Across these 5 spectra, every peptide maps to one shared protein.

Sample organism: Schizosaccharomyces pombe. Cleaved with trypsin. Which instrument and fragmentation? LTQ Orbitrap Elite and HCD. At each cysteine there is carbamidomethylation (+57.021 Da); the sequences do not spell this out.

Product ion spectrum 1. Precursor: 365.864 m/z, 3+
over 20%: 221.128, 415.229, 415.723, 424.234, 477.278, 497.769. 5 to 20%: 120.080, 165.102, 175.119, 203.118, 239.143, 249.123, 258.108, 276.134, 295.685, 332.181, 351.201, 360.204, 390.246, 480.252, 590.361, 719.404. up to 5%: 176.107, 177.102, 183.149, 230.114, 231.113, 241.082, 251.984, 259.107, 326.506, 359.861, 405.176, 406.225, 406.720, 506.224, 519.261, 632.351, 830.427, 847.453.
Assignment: TFQELSSKR
Confidence in the match: 99%
Annotation: 415.72 y7-NH3++, 221.13 a2, 415.23 y7-H2O++, 497.77 y8++, 424.23 y7++, 477.28 y4, 719.40 y6, 590.36 y5, 120.08 imm F, 332.18 y8+++, 249.12 b2, 351.20 y6-H2O++, 360.20 y6++, 276.13 int FQ, 390.25 y3, 258.11 int QE, 295.69 y5++, 239.14 y4++, 175.12 y1, 230.11 int QE-CO, 405.18 int FQE, 506.22 b4, 359.86 p-H2O+++, 231.11 b2-H2O

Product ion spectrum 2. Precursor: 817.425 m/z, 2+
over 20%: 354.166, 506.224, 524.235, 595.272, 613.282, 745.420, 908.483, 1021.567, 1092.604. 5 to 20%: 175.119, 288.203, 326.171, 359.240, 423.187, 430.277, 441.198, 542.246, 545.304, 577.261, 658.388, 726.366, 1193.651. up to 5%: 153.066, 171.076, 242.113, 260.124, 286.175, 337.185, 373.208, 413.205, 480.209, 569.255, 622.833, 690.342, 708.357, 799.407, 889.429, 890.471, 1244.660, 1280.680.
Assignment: (pyro)-QELSTALYSLDAALR
Confidence in the match: 99%
Annotation: 908.48 y8, 595.27 b6-H2O, 1021.57 y9, 745.42 y7, 1092.60 y10, 613.28 b6, 524.24 b5-H2O, 354.17 b3, 726.37 b7, 545.30 y5, 658.39 y6, 1193.65 y11, 430.28 y4, 441.20 b4, 423.19 b4-H2O, 175.12 y1, 326.17 a3, 288.20 y2, 542.25 b5, 359.24 y3, 889.43 b8, 1280.68 y12, 242.11 int STA-H2O, 373.21 int LSTA, 890.47 y8-H2O, 708.36 b7-H2O, 260.12 int STA, 413.21 a4, 286.18 int TAL

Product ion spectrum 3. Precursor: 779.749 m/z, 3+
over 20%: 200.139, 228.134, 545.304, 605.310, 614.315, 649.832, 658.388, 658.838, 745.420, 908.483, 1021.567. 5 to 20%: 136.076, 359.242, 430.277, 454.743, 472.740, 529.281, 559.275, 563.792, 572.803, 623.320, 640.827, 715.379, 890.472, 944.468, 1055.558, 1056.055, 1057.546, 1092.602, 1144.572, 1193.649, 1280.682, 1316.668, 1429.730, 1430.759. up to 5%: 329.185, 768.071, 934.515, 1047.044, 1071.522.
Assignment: NLTETKQELSTALYSLDAALR
Confidence in the match: 99%
Annotation: 908.48 y8, 745.42 y7, 649.83 b12-H2O++, 1021.57 y9, 545.30 y5, 200.14 a2, 658.39 y6, 614.32 b11-H2O++, 228.13 b2, 658.84 b12++, 1056.06 y19++ isotope, 529.28 b9++, 430.28 y4, 1316.67 b12, 1092.60 y10, 136.08 imm Y, 1057.55 b9, 1055.56 y19++, 944.47 b8, 1280.68 y12, 715.38 b13++, 1193.65 y11, 454.74 y8++, 623.32 b11++, 563.79 b10-H2O++, 890.47 y8-H2O, 359.24 y3, 1144.57 b10, 559.28 b5, 472.74 b8++, 329.19 b3, 1047.04 y19-NH3++

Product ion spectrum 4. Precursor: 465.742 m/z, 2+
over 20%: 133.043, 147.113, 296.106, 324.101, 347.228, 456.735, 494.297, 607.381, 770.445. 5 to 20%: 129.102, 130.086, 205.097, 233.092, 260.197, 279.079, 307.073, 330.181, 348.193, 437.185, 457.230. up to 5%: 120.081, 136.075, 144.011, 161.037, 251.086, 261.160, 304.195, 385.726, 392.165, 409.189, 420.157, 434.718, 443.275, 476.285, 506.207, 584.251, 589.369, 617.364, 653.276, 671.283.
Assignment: CYIFSLK
Confidence in the match: 99%
Annotation: 607.38 y5, 296.11 a2, 494.30 y4, 770.45 y6, 324.10 b2, 456.74 p-H2O++, 347.23 y3, 133.04 a1, 147.11 y1, 437.19 b3, 457.23 p-NH3++, 260.20 y2, 130.09 y1-NH3, 129.10 y1-H2O, 348.19 int IFS, 330.18 int IFS-H2O, 136.08 imm Y, 653.28 b5-H2O, 409.19 a3, 261.16 int IF, 476.29 y4-H2O, 304.20 y5++, 120.08 imm F, 584.25 b4, 671.28 b5, 589.37 y5-H2O, 385.73 y6++

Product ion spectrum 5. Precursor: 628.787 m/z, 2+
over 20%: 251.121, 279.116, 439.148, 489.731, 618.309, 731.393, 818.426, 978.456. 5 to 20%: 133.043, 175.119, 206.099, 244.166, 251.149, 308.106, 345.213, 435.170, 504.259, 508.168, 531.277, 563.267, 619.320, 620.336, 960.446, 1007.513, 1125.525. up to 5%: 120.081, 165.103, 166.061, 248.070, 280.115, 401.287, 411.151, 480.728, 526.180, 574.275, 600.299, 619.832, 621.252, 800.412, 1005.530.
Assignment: MFCSISGETPK
Confidence in the match: 99%
Annotation: 978.46 y9, 251.12 a2, 818.43 y8, 618.31 y6, 279.12 b2, 731.39 y7, 489.73 y9++, 439.15 b3, 1125.53 y10, 244.17 y2, 133.04 imm C(cam), 531.28 y5, 563.27 y10++, 308.11 int FC, 345.21 y3, 960.45 y9-H2O, 508.17 b4-H2O, 248.07 int CS, 480.73 y9-H2O++, 526.18 b4, 411.15 a3, 120.08 imm F, 800.41 y8-H2O, 621.25 b5-H2O, 600.30 y6-H2O

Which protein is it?
Pre-mRNA-processing factor 19 (prp19, O14011).

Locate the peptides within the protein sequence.
MFCSISGETPK (1-11), NLTETKQELSTALYSLDAALR (93-113), QELSTALYSLDAALR (99-113), TFQELSSKR (169-177), CYIFSLK (318-324).

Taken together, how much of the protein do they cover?
10%, that is 48 of 488 residues.